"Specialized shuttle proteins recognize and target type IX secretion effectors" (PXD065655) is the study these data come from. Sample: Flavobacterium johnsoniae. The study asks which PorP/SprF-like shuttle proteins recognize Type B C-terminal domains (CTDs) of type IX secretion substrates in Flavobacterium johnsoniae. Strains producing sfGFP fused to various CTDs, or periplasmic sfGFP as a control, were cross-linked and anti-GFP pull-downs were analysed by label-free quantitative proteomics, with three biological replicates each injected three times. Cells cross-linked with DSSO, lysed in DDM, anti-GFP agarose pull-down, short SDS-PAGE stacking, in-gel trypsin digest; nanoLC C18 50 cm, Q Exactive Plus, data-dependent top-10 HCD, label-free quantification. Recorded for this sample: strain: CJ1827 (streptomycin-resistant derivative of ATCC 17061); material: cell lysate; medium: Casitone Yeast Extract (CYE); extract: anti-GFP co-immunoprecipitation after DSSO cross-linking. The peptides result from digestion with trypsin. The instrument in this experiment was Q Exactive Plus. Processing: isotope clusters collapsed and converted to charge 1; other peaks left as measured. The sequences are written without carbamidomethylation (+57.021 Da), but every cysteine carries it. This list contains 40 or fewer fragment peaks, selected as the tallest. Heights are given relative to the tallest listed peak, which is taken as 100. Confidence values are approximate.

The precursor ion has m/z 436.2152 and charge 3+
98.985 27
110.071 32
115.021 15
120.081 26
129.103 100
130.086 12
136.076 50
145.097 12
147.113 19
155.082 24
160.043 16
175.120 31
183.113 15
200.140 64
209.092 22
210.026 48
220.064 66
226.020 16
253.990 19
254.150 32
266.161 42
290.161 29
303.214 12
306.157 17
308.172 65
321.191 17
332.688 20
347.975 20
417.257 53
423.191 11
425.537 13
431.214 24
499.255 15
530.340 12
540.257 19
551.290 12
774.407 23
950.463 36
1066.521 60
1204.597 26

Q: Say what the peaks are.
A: {"129.10": "y1-H2O+", "200.14": "a2+", "950.46": "y8+", "332.69": "y5++", "147.11": "y1+", "540.26": "y9++", "551.29": "y4+", "130.09": "y1-NH3+", "423.19": "y3+"}

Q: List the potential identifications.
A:
- NLEGNDLKEM(+15.99)K (99%)

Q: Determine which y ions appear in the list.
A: y1, y3, y4, y5, y8 and y9.

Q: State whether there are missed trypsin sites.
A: It contains 1, located after K8.

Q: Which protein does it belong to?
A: Predicted Zn-dependent peptidase (SAMN05444388_101391, A0A1M5GG65), residues 561 to 571.

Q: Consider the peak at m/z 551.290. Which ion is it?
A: The peak at m/z 551.290 belongs to y4+, i.e. the last 4 residues (KEMK), charge 1+.